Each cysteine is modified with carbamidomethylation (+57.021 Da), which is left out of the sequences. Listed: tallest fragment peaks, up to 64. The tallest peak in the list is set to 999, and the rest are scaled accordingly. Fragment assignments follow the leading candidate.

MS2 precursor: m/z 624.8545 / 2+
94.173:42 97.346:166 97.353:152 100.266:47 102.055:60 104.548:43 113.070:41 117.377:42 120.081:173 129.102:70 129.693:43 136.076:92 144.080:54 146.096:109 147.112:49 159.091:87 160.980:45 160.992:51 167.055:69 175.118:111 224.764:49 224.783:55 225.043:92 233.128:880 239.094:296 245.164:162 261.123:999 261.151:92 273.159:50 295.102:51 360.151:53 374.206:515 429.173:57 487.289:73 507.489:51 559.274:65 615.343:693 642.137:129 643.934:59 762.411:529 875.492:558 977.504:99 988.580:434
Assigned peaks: 261.123: b2; 233.128: a2; 615.343: y5; 875.492: y7; 762.411: y6; 374.206: b3; 988.580: y8; 120.081: imm. F; 175.118: y1; 487.289: b4; 102.055: imm. E
Likeliest peptide: [Delta:H(2)C(2)]-SFLLFPTIER
ID confidence: likely
Observed mass: 1247.694 Da

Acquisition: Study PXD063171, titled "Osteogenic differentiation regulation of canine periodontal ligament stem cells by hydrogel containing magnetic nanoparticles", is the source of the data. Sample source (organism): Canis lupus lupus. Proteins extracted in urea/TEAB with protease inhibitor (EasyPep kit), reduced with TCEP, alkylated with iodoacetamide, digested 3 h, cleaned up, dried and resuspended in 0.1% formic acid; analysed on a Q Exactive. Sample details: material: periodontal ligament stem cells. Proteins were proteolysed with trypsin. The instrument in this experiment was Q Exactive.